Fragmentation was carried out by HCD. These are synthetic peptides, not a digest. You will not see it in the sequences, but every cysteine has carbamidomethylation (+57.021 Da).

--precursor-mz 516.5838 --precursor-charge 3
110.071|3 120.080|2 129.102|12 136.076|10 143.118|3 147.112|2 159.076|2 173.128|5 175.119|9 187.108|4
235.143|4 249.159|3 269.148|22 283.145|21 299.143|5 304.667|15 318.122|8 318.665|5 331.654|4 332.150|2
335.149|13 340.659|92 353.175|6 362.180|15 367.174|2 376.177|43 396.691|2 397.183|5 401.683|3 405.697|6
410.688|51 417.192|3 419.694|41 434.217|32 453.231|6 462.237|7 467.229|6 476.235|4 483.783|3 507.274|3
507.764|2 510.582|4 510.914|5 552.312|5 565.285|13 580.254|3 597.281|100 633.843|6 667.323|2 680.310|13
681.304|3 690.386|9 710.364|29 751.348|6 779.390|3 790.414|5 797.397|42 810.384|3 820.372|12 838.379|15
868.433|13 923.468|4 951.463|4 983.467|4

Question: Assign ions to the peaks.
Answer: 175.119 [y_1 +R]; 335.149 [y_2 +C]; 434.217 [y_3 +V]; 597.281 [y_4 +Y]; 299.143 [y_4++]; 710.364 [y_5 +I]; 797.397 [y_6 +S]; 868.433 [y_7 +A]; 983.467 [y_8 +D]; 667.323 [y_11++ +RGH]; 565.285 [b_5]; 283.145 [b_5++]; 680.310 [b_6 +D]; 340.659 [b_6++]; 751.348 [b_7 +A]; 376.177 [b_7++]; 838.379 [b_8 +S]; 419.694 [b_8++]; 951.463 [b_9 +I]; 476.235 [b_9++]; 318.122 [y_2-NH3]; 417.192 [y_3-NH3]; 580.254 [y_4-NH3]; 779.390 [y_6-H2O]; 331.654 [b_6-H2O++]; 367.174 [b_7-H2O++]; 820.372 [b_8-H2O]; 410.688 [b_8-H2O++]; 467.229 [b_9-H2O++]; 187.108 [a_2]; 810.384 [a_8]; 923.468 [a_9]; 510.582 [p-H2O+++]; 159.076 [int. AS]; 110.071 [H immonium]; 136.076 [Y immonium]; 510.914 [p-H2O+++ isotope]

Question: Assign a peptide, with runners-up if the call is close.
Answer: DVRGHDASIYVCR, 99%

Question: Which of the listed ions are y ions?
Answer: y1, y2, y3, y4, y5, y6, y7, y8 and y11.

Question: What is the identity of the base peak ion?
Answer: The ion y_4 accounts for m/z 597.281: the last 4 residues (YVCR), charge 1+.